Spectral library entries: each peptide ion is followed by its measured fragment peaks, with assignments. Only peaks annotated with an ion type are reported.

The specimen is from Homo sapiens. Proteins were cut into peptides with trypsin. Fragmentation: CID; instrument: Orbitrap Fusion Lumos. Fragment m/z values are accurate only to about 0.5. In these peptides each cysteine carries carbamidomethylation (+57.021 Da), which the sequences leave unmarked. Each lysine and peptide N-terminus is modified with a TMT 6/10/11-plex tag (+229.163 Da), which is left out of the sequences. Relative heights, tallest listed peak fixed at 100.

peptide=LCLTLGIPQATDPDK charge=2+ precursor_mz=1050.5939
1) x 376.30 int 45 assignment y1
2) x 588.40 int 100 assignment y3 or a3
3) x 717.47 int 17 assignment b4
4) x 830.71 int 17 assignment b5
5) x 887.62 int 31 assignment b6
6) x 1000.71 int 59 assignment b7
7) x 1100.67 int 58 assignment y8
8) x 1296.76 int 20 assignment b10
9) x 1512.83 int 18 assignment b12
Conf.: confident, 99%

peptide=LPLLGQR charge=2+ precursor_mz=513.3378
1) x 175.18 int 6 assignment y1
2) x 315.31 int 21 assignment a1
3) x 343.28 int 50 assignment b1
4) x 456.41 int 3 assignment y4-NH3
5) x 473.33 int 3 assignment y4
6) x 504.46 int 28 assignment parent-H2O²⁺
7) x 525.52 int 2 assignment a3
8) x 553.44 int 12 assignment b3
9) x 666.54 int 25 assignment b4
10) x 683.51 int 100 assignment y6
11) x 684.32 int 5 assignment y6 iso1
12) x 723.58 int 7 assignment b5
13) x 823.60 int 3 assignment a6
14) x 851.65 int 15 assignment b6
Conf.: confident, 98%

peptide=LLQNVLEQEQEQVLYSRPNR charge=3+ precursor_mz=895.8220
1) x 343.26 int 34 assignment b1
2) x 386.28 int 38 assignment y3
3) x 567.13 int 65 assignment y9²⁺
4) x 584.43 int 30 assignment b3
5) x 612.36 int 27 assignment y5-NH3
6) x 695.62 int 77 assignment y11²⁺
7) x 698.52 int 58 assignment b4
8) x 775.42 int 32 assignment y6-NH3
9) x 777.78 int 35 assignment b11²⁺
10) x 797.58 int 100 assignment b5
11) x 798.59 int 41 assignment b5 iso1
12) x 823.96 int 30 assignment y13²⁺
13) x 910.72 int 60 assignment b6
14) x 945.39 int 30 assignment y15²⁺
15) x 1039.69 int 97 assignment b7
16) x 1040.67 int 51 assignment b7 iso1
17) x 1051.91 int 50 assignment y17²⁺
18) x 1167.77 int 29 assignment b8
19) x 1256.06 int 42 assignment b19²⁺
20) x 1296.78 int 53 assignment b9
21) x 1297.81 int 45 assignment b9 iso1
Conf.: confident, 99%

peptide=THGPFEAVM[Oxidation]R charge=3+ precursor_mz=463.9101
1) x 331.19 int 15 assignment b1
2) x 421.24 int 23 assignment y3
3) x 433.32 int 67 assignment y7²⁺
4) x 449.77 int 100 assignment b6²⁺
5) x 457.99 int 72 assignment parent-H2O³⁺
6) x 485.25 int 35 assignment b7²⁺
7) x 492.31 int 45 assignment y4
8) x 525.35 int 54 assignment b3
9) x 608.36 int 14 assignment b9²⁺
10) x 621.34 int 46 assignment y5
11) x 768.34 int 24 assignment y6
Conf.: confident, 99%

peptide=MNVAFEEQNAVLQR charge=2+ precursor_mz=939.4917
1) x 361.28 int 17 assignment b1
2) x 416.30 int 6 assignment y3
3) x 447.30 int 8 assignment a2
4) x 475.32 int 36 assignment b2
5) x 546.37 int 29 assignment a3
6) x 574.43 int 43 assignment b3
7) x 586.36 int 11 assignment y5
8) x 645.47 int 46 assignment b4
9) x 682.41 int 34 assignment y6-H2O
10) x 700.60 int 11 assignment y6
11) x 764.62 int 6 assignment a5
12) x 792.56 int 35 assignment b5
13) x 828.57 int 39 assignment y7
14) x 921.66 int 61 assignment b6
15) x 922.72 int 11 assignment b6 iso1
16) x 957.62 int 34 assignment y8
17) x 1050.65 int 36 assignment b7
18) x 1086.68 int 35 assignment y9
19) x 1178.68 int 15 assignment b8
20) x 1233.75 int 70 assignment y10
21) x 1292.74 int 17 assignment b9
22) x 1304.79 int 100 assignment y11
23) x 1305.77 int 7 assignment y11 iso1
24) x 1363.77 int 23 assignment b10
25) x 1403.87 int 23 assignment y12
26) x 1462.83 int 35 assignment b11
27) x 1517.88 int 50 assignment y13
28) x 1518.69 int 8 assignment y13 iso1
29) x 1575.93 int 16 assignment b12
30) x 1703.95 int 18 assignment b13
Conf.: confident, 99%

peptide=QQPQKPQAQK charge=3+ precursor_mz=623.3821
1) x 330.28 int 7 assignment a1
2) x 358.28 int 22 assignment b1
3) x 376.32 int 11 assignment y1
4) x 400.88 int 6 assignment y5²⁺
5) x 458.35 int 9 assignment a2
6) x 486.33 int 41 assignment b2
7) x 504.40 int 10 assignment y2
8) x 534.96 int 100 assignment b5²⁺
9) x 575.50 int 15 assignment y3
10) x 579.49 int 14 assignment y6²⁺
11) x 617.79 int 25 assignment parent-H2O³⁺
12) x 643.46 int 5 assignment y7²⁺
13) x 647.51 int 14 assignment b7²⁺
14) x 683.19 int 15 assignment b8²⁺
15) x 692.06 int 99 assignment y8²⁺
16) x 711.46 int 9 assignment b4
17) x 746.97 int 16 assignment b9²⁺
18) x 756.05 int 32 assignment y9²⁺
19) x 800.58 int 73 assignment y5
20) x 801.56 int 8 assignment y5 iso1
21) x 1068.77 int 6 assignment b5
Conf.: confident, 99%